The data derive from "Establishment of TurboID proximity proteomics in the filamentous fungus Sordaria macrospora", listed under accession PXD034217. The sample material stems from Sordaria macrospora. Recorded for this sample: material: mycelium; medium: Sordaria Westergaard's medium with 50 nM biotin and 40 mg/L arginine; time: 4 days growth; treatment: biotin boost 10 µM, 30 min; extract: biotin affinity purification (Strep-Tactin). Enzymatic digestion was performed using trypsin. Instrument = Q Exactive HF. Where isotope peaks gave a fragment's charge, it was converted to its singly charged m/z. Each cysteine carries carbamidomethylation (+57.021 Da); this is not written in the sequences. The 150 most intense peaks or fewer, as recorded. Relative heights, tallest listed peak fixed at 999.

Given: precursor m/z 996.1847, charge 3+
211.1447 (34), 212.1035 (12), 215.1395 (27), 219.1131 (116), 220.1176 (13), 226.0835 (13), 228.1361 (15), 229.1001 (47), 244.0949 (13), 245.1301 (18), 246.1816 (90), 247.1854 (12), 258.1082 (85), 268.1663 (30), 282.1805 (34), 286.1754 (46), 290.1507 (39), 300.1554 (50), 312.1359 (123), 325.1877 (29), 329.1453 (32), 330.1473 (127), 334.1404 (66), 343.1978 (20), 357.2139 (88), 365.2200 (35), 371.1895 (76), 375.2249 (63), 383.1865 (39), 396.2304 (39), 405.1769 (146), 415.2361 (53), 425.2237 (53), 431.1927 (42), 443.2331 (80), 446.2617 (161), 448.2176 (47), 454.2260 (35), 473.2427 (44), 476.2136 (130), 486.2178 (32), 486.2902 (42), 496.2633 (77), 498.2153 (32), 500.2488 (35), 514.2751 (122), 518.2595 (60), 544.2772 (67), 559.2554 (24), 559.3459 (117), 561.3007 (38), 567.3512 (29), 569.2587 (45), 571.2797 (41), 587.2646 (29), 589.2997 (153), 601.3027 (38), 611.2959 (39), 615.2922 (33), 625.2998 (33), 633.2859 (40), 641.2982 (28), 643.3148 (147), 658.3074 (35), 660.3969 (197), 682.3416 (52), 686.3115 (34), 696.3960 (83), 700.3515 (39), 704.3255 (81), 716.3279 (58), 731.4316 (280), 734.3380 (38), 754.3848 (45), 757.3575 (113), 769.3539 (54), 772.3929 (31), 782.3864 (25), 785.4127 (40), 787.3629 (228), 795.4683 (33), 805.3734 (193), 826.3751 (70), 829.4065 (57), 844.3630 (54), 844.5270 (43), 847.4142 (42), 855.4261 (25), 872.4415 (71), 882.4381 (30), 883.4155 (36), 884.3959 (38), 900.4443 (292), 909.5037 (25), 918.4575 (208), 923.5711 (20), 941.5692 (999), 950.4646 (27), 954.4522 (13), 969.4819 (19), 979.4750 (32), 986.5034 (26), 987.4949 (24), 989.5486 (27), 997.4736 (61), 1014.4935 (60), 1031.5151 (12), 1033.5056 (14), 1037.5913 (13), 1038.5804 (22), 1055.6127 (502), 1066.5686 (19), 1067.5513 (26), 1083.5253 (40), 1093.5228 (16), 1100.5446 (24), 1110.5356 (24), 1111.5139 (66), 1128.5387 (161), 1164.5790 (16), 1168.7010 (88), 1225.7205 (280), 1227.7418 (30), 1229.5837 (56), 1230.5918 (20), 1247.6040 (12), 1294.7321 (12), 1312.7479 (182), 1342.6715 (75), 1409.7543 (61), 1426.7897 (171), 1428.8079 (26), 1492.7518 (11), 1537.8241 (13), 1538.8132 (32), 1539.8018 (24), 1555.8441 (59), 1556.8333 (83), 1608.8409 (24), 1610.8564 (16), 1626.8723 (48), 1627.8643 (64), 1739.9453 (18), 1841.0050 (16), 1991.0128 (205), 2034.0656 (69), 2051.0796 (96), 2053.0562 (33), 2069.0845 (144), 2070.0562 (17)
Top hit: AFADALDTIPMTLAENSGLNPIATLAEVK
Confidence: 99%
Modified residues: none | Calculated monoisotopic mass: 2985.5369 Da | Error: -1.5 ppm | Bonds covered: 24 of 28 | From protein: T-complex protein 1 subunit epsilon (SMACR_06155, A0A8S8ZFU0) | Residues: 455-483 | Neutral mass: 2985.532 Da
Peak annotations: 211.1447: int(IP), 212.1035: int(NP), 215.1395: int(TI), 219.1131: b2, 220.1176: b2 isotope, 226.0835: int(EN-H2O), 228.1361: int(LN), 229.1001: int(PM), 244.0949: int(EN), 246.1816: y2, 247.1854: y2 isotope, 258.1082: int(ADA), 268.1663: int(TLA-H2O), 282.1805: int(PIA), 286.1754: int(TLA), 290.1507: b3, 300.1554: int(DAL), 312.1359: int(PMT-H2O), 325.1877: int(LNP), 330.1473: int(PMT), 334.1404: int(FAD), 357.2139: y3-H2O, 375.2249: y3, 405.1769: b4, 443.2331: int(TIPM), 446.2617: y4, 448.2176: a5, 476.2136: b5, 559.3459: y5, 561.3007: a6, 567.3512: int(PIATLA), 589.2997: b6, 643.3148: int(PMTLAE), 660.3969: y6, 686.3115: b7-H2O, 704.3255: b7, 731.4316: y7, 787.3629: b8-H2O, 805.3734: b8, 900.4443: b9-H2O, 918.4575: b9, 941.5692: y9, 1037.5913: y10-H2O, 1038.5804: y10-NH3, 1055.6127: y10, 1128.5387: b11-H2O, 1168.7010: y11, 1225.7205: y12, 1229.5837: b12-H2O, 1230.5918: b12-H2O isotope, 1247.6040: b12, 1294.7321: y13-H2O, 1312.7479: y13, 1342.6715: b13-H2O, 1409.7543: y14-NH3, 1426.7897: y14, 1537.8241: y15-H2O, 1538.8132: y15-NH3, 1555.8441: y15, 1626.8723: y16, 1627.8643: y16 isotope, 1739.9453: y17, 1841.0050: y18, 2051.0796: y20-H2O, 2069.0845: y20